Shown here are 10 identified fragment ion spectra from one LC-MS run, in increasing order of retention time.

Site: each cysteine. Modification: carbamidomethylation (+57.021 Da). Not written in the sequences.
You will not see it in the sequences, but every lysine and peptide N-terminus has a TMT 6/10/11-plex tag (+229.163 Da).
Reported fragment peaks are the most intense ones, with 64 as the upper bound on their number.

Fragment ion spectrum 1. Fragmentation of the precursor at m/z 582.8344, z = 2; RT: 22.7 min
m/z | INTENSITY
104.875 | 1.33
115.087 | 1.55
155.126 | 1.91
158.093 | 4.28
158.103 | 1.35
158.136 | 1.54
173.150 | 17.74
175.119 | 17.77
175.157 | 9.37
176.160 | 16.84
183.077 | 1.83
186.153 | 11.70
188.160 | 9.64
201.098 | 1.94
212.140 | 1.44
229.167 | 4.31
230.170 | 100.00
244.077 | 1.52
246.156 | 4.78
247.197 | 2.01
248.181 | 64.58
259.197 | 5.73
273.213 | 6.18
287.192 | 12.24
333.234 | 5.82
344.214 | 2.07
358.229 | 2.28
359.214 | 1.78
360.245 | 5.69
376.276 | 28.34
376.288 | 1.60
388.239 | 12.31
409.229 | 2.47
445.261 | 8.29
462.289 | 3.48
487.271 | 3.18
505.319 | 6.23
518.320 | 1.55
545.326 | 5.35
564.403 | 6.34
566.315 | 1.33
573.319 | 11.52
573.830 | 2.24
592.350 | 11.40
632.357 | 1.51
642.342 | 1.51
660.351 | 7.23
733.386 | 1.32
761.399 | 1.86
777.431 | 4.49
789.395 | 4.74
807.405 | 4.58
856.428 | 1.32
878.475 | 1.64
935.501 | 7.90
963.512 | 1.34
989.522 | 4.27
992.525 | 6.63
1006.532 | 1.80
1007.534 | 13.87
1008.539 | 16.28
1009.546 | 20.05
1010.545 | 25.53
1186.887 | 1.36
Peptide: GTGQSEK
Assignment confidence: almost certain, 99%
Mods: only the fixed ones; Calculated mass: 1163.6552 Da
Fragment matches: 230.170 -> tag ion | 376.276 -> y1 | 388.239 -> b2 | 287.192 -> b1 | 573.319 -> b4 | 592.350 -> y3 | 445.261 -> b3 | 660.351 -> b5 | 505.319 -> y2 | 259.197 -> a1 | 360.245 -> a2 | 545.326 -> a4 | 789.395 -> b6 | 777.431 -> y5 | 573.830 -> prec-18^2+ | 761.399 -> a6 | 878.475 -> y6 | 642.342 -> b5-18 | 632.357 -> a5

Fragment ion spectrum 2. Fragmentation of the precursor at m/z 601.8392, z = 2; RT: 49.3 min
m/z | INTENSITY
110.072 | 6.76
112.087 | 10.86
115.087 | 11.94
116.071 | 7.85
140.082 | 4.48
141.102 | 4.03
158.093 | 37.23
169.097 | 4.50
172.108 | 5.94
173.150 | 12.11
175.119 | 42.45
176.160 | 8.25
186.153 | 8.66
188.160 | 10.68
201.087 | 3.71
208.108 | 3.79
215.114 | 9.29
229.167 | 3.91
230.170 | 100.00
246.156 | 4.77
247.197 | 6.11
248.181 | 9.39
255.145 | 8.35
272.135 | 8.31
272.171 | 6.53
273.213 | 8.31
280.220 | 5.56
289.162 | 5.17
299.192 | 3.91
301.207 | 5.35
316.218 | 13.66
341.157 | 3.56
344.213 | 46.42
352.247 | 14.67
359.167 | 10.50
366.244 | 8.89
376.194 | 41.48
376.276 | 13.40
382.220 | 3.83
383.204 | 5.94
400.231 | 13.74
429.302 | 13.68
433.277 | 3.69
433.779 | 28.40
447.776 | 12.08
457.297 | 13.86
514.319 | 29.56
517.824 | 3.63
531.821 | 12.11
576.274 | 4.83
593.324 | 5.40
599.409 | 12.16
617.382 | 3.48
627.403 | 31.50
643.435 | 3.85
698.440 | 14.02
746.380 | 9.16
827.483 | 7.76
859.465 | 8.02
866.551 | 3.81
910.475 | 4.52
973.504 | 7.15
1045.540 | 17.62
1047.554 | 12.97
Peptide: NLGLAESGGR
Assignment confidence: almost certain, 99%
Mods: only the fixed ones; Calculated mass: 1201.6618 Da
Fragment matches: 230.170 -> tag ion | 344.213 -> b1 | 175.119 -> y1 | 376.194 -> y4 | 158.093 -> y1-17 | 627.403 -> b4 | 514.319 -> b3 | 698.440 -> b5 | 457.297 -> b2 | 429.302 -> a2 | 316.218 -> a1 | 599.409 -> a4 | 112.087 -> R-17 immonium | 359.167 -> y4-17 | 215.114 -> y2-17 | 746.380 -> y8 | 272.135 -> y3-17 | 859.465 -> y9 | 827.483 -> b6 | 593.324 -> prec-17^2+ | 289.162 -> y3 | 576.274 -> y6 | 201.087 -> internal AE

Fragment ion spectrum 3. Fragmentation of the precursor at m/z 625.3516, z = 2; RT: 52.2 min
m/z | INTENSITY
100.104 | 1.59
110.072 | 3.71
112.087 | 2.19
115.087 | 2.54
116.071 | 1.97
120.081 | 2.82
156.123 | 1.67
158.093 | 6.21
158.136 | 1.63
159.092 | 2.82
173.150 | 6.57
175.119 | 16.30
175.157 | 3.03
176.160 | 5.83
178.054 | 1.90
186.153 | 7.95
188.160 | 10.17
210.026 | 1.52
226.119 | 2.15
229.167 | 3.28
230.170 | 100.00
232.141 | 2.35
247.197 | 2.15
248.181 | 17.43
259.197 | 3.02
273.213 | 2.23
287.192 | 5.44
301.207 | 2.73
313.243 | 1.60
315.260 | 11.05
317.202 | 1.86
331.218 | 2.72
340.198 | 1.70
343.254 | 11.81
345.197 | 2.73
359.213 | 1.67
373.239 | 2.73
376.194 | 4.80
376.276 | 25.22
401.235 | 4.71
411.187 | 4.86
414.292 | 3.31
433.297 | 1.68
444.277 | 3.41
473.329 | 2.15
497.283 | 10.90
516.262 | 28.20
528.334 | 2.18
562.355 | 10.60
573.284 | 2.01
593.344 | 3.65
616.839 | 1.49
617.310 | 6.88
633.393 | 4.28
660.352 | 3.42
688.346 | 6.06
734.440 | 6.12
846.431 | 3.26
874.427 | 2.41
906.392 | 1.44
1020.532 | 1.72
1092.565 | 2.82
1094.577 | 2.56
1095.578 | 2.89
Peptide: GNDTAWK
Assignment confidence: almost certain, 99%
Mods: only the fixed ones; Calculated mass: 1248.6868 Da
Fragment matches: 230.170 -> tag ion | 516.262 -> b3 | 376.276 -> y1 | 562.355 -> y2 | 617.310 -> b4 | 734.440 -> y4 | 688.346 -> b5 | 287.192 -> b1 | 401.235 -> b2 | 633.393 -> y3 | 660.352 -> a5 | 846.431 -> a6 | 259.197 -> a1 | 159.092 -> W immonium | 373.239 -> a2 | 874.427 -> b6 | 359.213 -> y4-17^2+ | 616.839 -> prec-17^2+

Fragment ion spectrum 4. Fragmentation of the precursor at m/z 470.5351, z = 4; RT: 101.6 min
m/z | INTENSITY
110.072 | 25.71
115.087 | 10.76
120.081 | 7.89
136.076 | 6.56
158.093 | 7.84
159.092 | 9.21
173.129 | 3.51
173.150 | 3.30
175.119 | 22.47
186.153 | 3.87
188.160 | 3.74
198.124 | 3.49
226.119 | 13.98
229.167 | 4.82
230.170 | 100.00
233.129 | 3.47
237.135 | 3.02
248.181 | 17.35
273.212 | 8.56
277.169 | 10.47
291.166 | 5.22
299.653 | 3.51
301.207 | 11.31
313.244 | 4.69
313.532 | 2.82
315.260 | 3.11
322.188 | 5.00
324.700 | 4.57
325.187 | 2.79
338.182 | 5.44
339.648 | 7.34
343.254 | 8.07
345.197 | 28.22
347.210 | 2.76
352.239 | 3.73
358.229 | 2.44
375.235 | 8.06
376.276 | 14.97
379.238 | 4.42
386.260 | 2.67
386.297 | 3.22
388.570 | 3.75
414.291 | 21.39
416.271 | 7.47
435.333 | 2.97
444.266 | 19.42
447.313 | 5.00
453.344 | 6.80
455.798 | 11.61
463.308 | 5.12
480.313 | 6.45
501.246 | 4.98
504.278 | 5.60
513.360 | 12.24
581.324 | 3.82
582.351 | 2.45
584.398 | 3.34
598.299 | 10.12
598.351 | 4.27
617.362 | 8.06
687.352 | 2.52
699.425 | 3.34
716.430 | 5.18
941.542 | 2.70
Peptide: DVHKPQVLESLR
Assignment confidence: almost certain, 99%
Mods: only the fixed ones; Calculated mass: 1878.1093 Da
Fragment matches: 230.170 -> tag ion | 345.197 -> b1 | 110.072 -> H immonium | 175.119 -> y1 | 444.266 -> b2 | 617.362 -> y5 | 375.235 -> y3 | 158.093 -> y1-17 | 416.271 -> a2 | 504.278 -> y4 | 291.166 -> b3^2+ | 716.430 -> y6 | 581.324 -> b3 | 388.570 -> b6^3+ | 313.532 -> b4^3+ | 325.187 -> internal PQV | 941.542 -> y8 | 582.351 -> b6^2+

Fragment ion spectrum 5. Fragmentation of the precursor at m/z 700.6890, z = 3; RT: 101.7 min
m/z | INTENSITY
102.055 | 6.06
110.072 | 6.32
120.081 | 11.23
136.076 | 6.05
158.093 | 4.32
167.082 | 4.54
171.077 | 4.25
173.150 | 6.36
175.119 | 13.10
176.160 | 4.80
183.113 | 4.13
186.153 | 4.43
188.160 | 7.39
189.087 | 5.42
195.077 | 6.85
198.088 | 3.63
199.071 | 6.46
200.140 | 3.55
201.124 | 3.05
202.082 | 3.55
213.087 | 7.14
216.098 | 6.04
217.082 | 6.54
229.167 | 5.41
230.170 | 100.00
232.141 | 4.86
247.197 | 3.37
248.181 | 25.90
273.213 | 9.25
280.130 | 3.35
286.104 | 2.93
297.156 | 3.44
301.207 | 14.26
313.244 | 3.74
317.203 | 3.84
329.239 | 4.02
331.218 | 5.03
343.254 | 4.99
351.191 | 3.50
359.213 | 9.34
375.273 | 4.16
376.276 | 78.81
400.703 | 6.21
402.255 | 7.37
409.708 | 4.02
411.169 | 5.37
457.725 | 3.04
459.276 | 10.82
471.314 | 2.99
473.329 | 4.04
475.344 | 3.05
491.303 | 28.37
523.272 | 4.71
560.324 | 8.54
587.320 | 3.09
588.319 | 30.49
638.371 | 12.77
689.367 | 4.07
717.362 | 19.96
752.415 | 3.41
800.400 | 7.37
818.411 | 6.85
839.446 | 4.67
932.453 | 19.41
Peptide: ATGEETNLSESNFDK
Assignment confidence: almost certain, 99%
Mods: only the fixed ones; Calculated mass: 2099.0424 Da
Fragment matches: 230.170 -> tag ion | 376.276 -> y1 | 588.319 -> b4 | 491.303 -> y2 | 717.362 -> b5 | 932.453 -> b7 | 301.207 -> b1 | 638.371 -> y3 | 120.081 -> F immonium | 459.276 -> b3 | 273.213 -> a1 | 560.324 -> a4 | 402.255 -> b2 | 800.400 -> b6-18 | 818.411 -> b6 | 217.082 -> internal SE | 199.071 -> internal SE-18 | 102.055 -> E immonium | 216.098 -> internal TN | 189.087 -> internal SE-28 | 839.446 -> y5 | 183.113 -> internal LS-18 | 689.367 -> a5 | 198.088 -> internal TN-18 | 202.082 -> internal SN | 752.415 -> y4 | 201.124 -> internal LS

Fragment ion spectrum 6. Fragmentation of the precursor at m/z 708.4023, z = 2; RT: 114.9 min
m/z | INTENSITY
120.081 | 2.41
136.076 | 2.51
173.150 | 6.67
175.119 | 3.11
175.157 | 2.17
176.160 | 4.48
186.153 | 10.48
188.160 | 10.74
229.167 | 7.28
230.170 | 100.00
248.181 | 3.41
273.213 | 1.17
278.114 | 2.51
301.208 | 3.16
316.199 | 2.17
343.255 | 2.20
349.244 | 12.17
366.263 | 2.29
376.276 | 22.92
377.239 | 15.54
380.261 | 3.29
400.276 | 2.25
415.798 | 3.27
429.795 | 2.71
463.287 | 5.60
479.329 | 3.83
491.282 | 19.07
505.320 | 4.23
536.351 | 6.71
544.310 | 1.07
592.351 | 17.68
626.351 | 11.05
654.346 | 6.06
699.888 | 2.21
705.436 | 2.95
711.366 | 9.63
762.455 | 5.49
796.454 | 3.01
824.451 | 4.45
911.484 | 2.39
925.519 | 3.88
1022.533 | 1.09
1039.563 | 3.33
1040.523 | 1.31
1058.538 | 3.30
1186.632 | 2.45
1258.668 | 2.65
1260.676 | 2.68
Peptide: FNYGISEK
Assignment confidence: almost certain, 99%
Mods: only the fixed ones; Calculated mass: 1414.7862 Da
Fragment matches: 230.170 -> tag ion | 376.276 -> y1 | 491.282 -> b2 | 592.351 -> y3 | 377.239 -> b1 | 349.244 -> a1 | 626.351 -> a3 | 711.366 -> b4 | 654.346 -> b3 | 463.287 -> a2 | 762.455 -> y5 | 824.451 -> b5 | 505.320 -> y2 | 925.519 -> y6 | 1039.563 -> y7 | 796.454 -> a5 | 705.436 -> y4 | 136.076 -> Y immonium | 278.114 -> internal NY | 120.081 -> F immonium | 911.484 -> b6 | 699.888 -> prec-17^2+ | 1040.523 -> b7

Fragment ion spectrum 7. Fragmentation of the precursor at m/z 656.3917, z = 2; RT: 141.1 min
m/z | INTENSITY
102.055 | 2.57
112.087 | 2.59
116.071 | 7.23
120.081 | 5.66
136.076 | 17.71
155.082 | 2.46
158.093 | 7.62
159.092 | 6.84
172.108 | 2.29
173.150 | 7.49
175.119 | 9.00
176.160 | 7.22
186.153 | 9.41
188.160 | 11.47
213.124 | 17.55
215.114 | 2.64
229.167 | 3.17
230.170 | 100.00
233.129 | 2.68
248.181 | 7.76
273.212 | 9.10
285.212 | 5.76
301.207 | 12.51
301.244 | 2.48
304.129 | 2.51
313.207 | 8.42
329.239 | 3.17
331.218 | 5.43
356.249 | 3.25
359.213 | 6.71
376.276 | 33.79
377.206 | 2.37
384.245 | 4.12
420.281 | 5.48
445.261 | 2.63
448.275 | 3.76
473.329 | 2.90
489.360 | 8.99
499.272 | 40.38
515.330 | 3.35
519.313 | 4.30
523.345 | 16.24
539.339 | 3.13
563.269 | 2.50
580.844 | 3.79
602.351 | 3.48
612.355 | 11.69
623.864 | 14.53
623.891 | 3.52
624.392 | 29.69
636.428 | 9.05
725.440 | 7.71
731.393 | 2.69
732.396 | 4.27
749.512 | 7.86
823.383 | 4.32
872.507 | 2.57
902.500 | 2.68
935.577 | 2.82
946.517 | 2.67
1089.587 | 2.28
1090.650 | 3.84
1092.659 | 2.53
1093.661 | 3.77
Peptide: M[Oxidation]ADILFK
Assignment confidence: highly likely, 90%
Mods: oxidation on M1; Calculated mass: 1310.7674 Da
Fragment matches: 230.170 -> tag ion | 499.272 -> b3-64 | 376.276 -> y1 | 624.392 -> prec-64^2+ | 523.345 -> y2 | 612.355 -> b4-64 | 636.428 -> y3 | 749.512 -> y4 | 725.440 -> b5-64 | 120.081 -> F immonium | 384.245 -> b2-64 | 935.577 -> y6 | 872.507 -> b6-64 | 563.269 -> b3 | 377.206 -> b1

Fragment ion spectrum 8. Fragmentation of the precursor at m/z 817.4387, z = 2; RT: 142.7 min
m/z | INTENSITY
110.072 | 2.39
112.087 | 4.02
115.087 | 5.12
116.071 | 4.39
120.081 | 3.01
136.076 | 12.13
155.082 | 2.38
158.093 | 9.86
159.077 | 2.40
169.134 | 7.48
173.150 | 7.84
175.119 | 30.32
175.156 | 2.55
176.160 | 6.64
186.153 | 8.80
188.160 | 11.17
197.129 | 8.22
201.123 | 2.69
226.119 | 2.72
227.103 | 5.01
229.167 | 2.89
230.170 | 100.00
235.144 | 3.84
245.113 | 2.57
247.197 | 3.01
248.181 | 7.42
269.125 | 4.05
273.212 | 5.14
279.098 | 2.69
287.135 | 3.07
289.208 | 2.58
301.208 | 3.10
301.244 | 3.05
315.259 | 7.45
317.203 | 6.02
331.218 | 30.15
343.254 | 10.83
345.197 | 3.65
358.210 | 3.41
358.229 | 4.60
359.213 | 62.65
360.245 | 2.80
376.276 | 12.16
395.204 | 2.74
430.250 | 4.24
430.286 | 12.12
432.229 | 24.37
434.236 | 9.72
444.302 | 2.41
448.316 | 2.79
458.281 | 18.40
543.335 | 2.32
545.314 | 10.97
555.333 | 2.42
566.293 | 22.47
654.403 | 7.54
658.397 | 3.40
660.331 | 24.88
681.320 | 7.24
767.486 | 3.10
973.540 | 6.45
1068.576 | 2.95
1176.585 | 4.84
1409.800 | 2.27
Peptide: EVPVIADDYVER
Assignment confidence: almost certain, 99%
Mods: only the fixed ones; Calculated mass: 1632.8562 Da
Fragment matches: 230.170 -> tag ion | 359.213 -> b1 | 175.119 -> y1 | 331.218 -> a1 | 566.293 -> y4 | 458.281 -> b2 | 136.076 -> Y immonium | 430.286 -> a2 | 158.093 -> y1-17 | 654.403 -> b4 | 681.320 -> y5 | 1176.585 -> y10 | 112.087 -> R-17 immonium | 767.486 -> b5 | 287.135 -> y2-17 | 1068.576 -> b8 | 555.333 -> b3

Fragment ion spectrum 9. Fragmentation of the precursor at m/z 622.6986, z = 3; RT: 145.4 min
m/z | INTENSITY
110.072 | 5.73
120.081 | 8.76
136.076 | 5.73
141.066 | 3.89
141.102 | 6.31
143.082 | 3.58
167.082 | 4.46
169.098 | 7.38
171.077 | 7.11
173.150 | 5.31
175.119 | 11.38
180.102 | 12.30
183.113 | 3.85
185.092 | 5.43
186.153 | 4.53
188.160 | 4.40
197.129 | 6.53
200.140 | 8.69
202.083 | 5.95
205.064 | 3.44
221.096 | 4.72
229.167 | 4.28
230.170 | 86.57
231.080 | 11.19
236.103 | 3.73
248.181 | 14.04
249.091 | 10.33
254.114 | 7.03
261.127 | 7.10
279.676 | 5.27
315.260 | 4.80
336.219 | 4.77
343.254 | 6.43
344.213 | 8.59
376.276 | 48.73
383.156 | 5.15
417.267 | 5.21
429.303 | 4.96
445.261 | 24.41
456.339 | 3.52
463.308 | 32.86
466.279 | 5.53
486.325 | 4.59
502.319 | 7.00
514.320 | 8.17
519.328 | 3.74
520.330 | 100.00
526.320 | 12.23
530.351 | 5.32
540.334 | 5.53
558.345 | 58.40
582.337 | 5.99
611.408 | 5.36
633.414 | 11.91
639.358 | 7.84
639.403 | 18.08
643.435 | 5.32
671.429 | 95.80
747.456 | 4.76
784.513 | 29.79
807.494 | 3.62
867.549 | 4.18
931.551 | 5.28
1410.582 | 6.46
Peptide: NTLLIM[Oxidation]TSNIGSK
Assignment confidence: almost certain, 99%
Mods: oxidation on M6; Calculated mass: 1865.0698 Da
Fragment matches: 520.330 -> y3 | 671.429 -> b4 | 230.170 -> tag ion | 558.345 -> b3 | 376.276 -> y1 | 463.308 -> y2 | 784.513 -> b5 | 445.261 -> b2 | 633.414 -> y4 | 231.080 -> internal M[Oxidation]T-18 | 249.091 -> internal M[Oxidation]T | 344.213 -> b1 | 261.127 -> internal IM[Oxidation] | 502.319 -> y3-18 | 202.083 -> internal SN | 540.334 -> b3-18 | 530.351 -> a3 | 643.435 -> a4 | 931.551 -> b6 | 417.267 -> a2 | 747.456 -> y5 | 221.096 -> internal M[Oxidation]T-28 | 867.549 -> b6-64

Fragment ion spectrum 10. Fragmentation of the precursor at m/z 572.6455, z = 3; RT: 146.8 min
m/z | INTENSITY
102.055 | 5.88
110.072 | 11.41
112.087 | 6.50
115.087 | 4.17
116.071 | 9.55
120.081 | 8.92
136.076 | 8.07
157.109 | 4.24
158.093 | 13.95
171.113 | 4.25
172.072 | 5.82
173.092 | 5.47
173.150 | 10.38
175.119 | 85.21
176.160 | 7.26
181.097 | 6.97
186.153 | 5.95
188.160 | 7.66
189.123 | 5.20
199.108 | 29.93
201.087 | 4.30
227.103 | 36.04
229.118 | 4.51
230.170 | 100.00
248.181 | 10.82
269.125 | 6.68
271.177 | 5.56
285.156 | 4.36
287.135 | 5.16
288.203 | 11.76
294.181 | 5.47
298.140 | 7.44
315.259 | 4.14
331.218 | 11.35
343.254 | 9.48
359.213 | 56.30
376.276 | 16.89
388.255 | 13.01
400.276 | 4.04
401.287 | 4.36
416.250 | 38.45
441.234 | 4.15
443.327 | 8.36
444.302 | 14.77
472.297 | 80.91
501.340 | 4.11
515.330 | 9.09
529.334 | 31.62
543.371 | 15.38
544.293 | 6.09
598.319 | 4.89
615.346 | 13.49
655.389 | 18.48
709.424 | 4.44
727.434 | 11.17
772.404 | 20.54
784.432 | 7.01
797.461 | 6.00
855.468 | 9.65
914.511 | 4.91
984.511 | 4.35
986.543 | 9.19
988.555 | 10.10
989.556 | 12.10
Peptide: ELVPEAEGM[Oxidation]NILR
Assignment confidence: almost certain, 99%
Mods: oxidation on M9; Calculated mass: 1714.9127 Da
Fragment matches: 230.170 -> tag ion | 175.119 -> y1 | 472.297 -> b2 | 359.213 -> b1 | 655.389 -> y6-64 | 543.371 -> a3 | 444.302 -> a2 | 158.093 -> y1-17 | 288.203 -> y2 | 331.218 -> a1 | 855.468 -> y8-64 | 515.330 -> y4 | 298.140 -> internal PEA | 784.432 -> y7-64 | 112.087 -> R-17 immonium | 797.461 -> b5 | 102.055 -> E immonium | 271.177 -> y2-17 | 401.287 -> y3 | 984.511 -> y9-64 | 157.109 -> y1-18

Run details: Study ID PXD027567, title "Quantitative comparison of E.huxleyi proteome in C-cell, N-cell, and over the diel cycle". Species: Emiliania huxleyi. Quantitative TMT proteomics of whole-cell Emiliania huxleyi proteome over a 24 hour light/dark cycle, and comparing calcifying C-cells with non-calcifying N-cells. The design samples time points across the diel cycle. Digested with trypsin. Spectra were recorded on Q Exactive HF using HCD fragmentation.